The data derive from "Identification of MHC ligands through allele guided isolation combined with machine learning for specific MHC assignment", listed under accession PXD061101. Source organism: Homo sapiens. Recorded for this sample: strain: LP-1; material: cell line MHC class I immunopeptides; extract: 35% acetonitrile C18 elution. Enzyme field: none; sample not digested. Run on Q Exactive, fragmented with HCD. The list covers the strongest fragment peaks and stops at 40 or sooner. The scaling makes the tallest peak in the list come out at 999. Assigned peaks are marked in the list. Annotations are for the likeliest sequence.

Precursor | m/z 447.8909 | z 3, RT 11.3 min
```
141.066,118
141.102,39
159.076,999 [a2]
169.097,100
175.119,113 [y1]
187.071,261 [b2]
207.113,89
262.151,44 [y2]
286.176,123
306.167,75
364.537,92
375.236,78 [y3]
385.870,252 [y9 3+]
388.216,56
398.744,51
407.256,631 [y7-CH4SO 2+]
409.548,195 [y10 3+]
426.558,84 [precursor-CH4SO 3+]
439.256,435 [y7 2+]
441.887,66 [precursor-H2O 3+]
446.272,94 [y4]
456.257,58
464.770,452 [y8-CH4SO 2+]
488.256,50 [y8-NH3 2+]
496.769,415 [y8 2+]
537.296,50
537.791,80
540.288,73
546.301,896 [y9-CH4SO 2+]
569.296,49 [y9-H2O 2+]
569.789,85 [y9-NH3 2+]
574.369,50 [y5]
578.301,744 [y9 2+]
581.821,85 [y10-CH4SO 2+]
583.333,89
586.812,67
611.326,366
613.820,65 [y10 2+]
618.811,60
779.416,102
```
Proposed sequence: DAYDM[Oxidation]RKALSR
Confidence in the match: high
Modifications: oxidation on M5
Mass error: +0.1 ppm
Matched intensity: 78%
Cleavages seen: 9 of 10
Likely interfering peptide: RPSQAAPAV/2 at m/z 448.75, with y3 286.176, b5 540.288, b6 611.326, b8 779.416